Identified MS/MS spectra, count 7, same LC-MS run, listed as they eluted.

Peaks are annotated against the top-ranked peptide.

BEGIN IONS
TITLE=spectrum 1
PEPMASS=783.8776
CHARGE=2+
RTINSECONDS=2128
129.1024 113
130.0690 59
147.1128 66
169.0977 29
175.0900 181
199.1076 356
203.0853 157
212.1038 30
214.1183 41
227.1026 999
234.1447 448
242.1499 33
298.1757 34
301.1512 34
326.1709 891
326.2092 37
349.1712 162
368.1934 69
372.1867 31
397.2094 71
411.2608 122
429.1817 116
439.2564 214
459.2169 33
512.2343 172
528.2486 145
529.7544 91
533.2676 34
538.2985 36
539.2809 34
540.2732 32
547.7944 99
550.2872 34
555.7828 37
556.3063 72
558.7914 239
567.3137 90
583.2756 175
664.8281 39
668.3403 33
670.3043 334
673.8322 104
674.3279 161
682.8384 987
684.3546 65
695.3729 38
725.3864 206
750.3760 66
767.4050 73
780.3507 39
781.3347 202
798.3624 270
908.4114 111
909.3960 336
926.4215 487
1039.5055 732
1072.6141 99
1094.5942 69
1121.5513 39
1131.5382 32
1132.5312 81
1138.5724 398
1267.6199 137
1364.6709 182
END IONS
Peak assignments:
y1 +K 147.1128
y2 +S 234.1447
y3 +D 349.1712
y4 +Y 512.2343
y5 +A 583.2756
y6 +S 670.3043
y7 +Q 798.3624
y8 +Q 926.4215
y9 +I 1039.5055
y10 +V 1138.5724
y11 +E 1267.6199
y12 +P 1364.6709
y12^2+ 682.8384
b2 +MA 203.0853
b4 +PE 429.1817
b5 +V 528.2486
y1-H2O 129.1024
y7-H2O 780.3507
y7-NH3 781.3347
y8-H2O 908.4114
y8-NH3 909.3960
y10-NH3 1121.5513
y12-H2O^2+ 673.8322
y12-NH3^2+ 674.3279
a2 175.0900
internal AP 169.0977
internal PE-CO 199.1076
internal PE 227.1026
internal IQ 242.1499
internal PEV 326.1709
internal APEV 397.2094
internal PEVI 439.2564
internal PEVIQ 567.3137
internal PEVIQQ 695.3729
Shortlist:
- MAPEVIQQSAYDSK (confidence 99%)

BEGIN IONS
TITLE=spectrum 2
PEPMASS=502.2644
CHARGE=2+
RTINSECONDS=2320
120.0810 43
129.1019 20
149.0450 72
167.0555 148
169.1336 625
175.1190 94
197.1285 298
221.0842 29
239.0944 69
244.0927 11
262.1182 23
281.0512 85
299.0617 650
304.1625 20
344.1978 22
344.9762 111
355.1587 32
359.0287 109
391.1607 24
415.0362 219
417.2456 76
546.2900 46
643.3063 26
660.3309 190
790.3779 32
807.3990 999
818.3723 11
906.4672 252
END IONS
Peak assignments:
y1 +R 175.1190
y2 +E 304.1625
y3 +L 417.2456
y4 +E 546.2900
y5 +N 660.3309
y6 +F 807.3990
y7 +V 906.4672
b2 +PV 197.1285
b3 +F 344.1978
y5-NH3 643.3063
y6-NH3 790.3779
a2 169.1336
internal NE 244.0927
internal FN 262.1182
internal FNE 391.1607
imm(F) 120.0810
Shortlist:
- PVFNELER (confidence 99%)

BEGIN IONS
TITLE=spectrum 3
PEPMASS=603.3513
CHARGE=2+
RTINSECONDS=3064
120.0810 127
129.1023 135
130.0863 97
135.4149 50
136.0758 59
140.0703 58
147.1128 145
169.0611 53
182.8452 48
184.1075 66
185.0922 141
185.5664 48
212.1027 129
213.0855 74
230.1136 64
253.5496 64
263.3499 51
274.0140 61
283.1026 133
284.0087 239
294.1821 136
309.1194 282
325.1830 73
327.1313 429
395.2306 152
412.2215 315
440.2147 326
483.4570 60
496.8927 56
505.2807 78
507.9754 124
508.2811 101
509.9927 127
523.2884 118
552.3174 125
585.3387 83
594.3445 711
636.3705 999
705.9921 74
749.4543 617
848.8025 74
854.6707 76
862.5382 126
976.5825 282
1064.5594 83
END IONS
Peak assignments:
y1 +K 147.1128
y2 +F 294.1821
y3 +T 395.2306
y4 +Q 523.2884
y5 +L 636.3705
y6 +I 749.4543
y7 +L 862.5382
y8 +N 976.5825
b2 +QT 230.1136
y1-H2O 129.1023
y1-NH3 130.0863
y4-H2O 505.2807
b2-H2O 212.1027
b2-NH3 213.0855
b3-NH3 327.1313
b4-NH3 440.2147
b5-H2O 552.3174
parent-H2O^2+ 594.3445
imm(F) 120.0810
Shortlist:
- QTNLILQTFK (confidence 99%)

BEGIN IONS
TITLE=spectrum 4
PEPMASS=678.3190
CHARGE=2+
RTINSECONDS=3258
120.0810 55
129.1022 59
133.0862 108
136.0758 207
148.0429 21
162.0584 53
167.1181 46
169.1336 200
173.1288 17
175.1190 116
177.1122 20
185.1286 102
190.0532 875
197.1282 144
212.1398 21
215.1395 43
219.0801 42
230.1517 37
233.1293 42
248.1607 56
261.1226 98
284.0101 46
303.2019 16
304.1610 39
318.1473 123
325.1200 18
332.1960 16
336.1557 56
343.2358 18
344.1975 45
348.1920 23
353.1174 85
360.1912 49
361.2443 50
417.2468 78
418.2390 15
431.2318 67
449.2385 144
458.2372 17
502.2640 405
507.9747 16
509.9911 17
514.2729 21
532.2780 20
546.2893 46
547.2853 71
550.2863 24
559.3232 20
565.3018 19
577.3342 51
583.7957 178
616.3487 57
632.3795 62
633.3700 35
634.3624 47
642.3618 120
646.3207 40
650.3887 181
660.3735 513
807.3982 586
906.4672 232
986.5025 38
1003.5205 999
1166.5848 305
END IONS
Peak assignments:
y1 +R 175.1190
y2 +E 304.1610
y3 +L 417.2468
y4 +E 546.2893
y6 +FN 807.3982
y7 +V 906.4672
y8 +P 1003.5205
y8^2+ 502.2640
y9 +Y 1166.5848
y9^2+ 583.7957
b1 +(ac)-M(ox) 190.0532
b2 +Y 353.1174
y8-NH3 986.5025
a1 162.0584
a2 325.1200
parent-CH4SO^2+ 646.3207
internal PV-CO 169.1336
internal PV 197.1282
internal YP-CO 233.1293
internal YP 261.1226
internal PVF 344.1975
internal YPV 360.1912
internal PVFN 458.2372
imm(F) 120.0810
imm(Y) 136.0758
Shortlist:
- (ac)-M(ox)YPVFNELER (confidence 99%)

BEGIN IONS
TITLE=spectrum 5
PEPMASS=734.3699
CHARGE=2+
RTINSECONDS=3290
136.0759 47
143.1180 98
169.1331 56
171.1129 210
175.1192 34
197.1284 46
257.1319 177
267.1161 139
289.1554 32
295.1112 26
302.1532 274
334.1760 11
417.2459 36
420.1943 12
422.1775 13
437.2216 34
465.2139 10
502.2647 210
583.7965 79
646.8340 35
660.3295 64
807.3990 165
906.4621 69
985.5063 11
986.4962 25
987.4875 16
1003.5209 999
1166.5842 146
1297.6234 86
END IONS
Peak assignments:
y1 +R 175.1192
y3 +LE 417.2459
y5 +NE 660.3295
y6 +F 807.3990
y7 +V 906.4621
y8 +P 1003.5209
y8^2+ 502.2647
y9 +Y 1166.5842
y9^2+ 583.7965
y10 +M 1297.6234
b2 +AV 171.1129
b3 +M 302.1532
b4 +Y 465.2139
y8-H2O 985.5063
y8-NH3 986.4962
a2 143.1180
a4 437.2216
internal PV-CO 169.1331
internal PV 197.1284
internal MY-CO 267.1161
internal MY 295.1112
imm(Y) 136.0759
Shortlist:
- AVMYPVFNELER (confidence 99%)

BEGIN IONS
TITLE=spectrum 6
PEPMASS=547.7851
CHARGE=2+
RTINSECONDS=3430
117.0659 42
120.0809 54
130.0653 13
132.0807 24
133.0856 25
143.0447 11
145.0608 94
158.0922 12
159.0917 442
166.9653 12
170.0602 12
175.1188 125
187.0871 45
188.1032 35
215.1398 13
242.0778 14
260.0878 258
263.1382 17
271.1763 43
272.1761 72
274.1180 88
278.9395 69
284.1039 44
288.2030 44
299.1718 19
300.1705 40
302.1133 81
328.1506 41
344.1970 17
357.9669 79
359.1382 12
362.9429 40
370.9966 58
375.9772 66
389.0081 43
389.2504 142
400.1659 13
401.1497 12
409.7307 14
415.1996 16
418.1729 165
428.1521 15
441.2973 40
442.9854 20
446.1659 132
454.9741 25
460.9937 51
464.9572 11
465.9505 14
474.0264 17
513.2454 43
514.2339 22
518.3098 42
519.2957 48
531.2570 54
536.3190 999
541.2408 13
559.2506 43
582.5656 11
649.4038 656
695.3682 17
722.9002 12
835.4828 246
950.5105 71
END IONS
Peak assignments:
y1 +R 175.1188
y2 +I 288.2030
y3 +T 389.2504
y4 +F 536.3190
y5 +I 649.4038
y6 +W 835.4828
y7 +D 950.5105
b2 +SG 145.0608
b3 +D 260.0878
b4 +W 446.1659
b5 +I 559.2506
y1-NH3 158.0922
y2-NH3 271.1763
y4-H2O 518.3098
y4-NH3 519.2957
y6-NH3^2+ 409.7307
b3-H2O 242.0778
b4-H2O 428.1521
b5-H2O 541.2408
a2 117.0659
a4 418.1729
a5 531.2570
internal TI 215.1398
internal WI-CO 272.1761
internal DW-CO 274.1180
internal WI 300.1705
internal DW 302.1133
internal DWI 415.1996
imm(F) 120.0809
imm(W) 159.0917
Shortlist:
- SGDWIFTIR (confidence 99%)

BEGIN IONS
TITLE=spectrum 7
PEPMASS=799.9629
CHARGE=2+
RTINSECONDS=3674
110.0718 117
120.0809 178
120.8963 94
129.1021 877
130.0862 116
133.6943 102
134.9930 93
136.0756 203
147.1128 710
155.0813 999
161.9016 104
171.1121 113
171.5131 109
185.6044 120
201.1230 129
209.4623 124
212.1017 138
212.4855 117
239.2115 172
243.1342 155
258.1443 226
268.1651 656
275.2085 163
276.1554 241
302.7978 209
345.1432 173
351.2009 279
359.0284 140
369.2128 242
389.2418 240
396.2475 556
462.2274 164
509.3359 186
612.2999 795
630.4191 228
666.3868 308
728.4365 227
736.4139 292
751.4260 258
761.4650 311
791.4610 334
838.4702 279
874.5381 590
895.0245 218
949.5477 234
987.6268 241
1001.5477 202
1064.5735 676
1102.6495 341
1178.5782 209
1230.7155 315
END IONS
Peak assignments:
y1 +K 147.1128
y2 +E 276.1554
y3 +L 389.2418
y5 +KI 630.4191
y6 +M 761.4650
y7 +I 874.5381
y8 +I 987.6268
y9 +D 1102.6495
y10 +Q 1230.7155
y11^2+ +T 666.3868
y13^2+ +GL 751.4260
b2 +PG 155.0813
b3 +L 268.1651
b4 +T 369.2128
b6 +QD 612.2999
b8 +II 838.4702
y1-H2O 129.1021
y1-NH3 130.0862
y2-H2O 258.1443
b4-H2O 351.2009
parent-NH3^2+ 791.4610
internal GL 171.1121
internal LE 243.1342
internal TQD 345.1432
Shortlist:
- PGLTQDIIMKILEK (confidence 99%)

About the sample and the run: The specimen is from Homo sapiens. Fragmentation: HCD.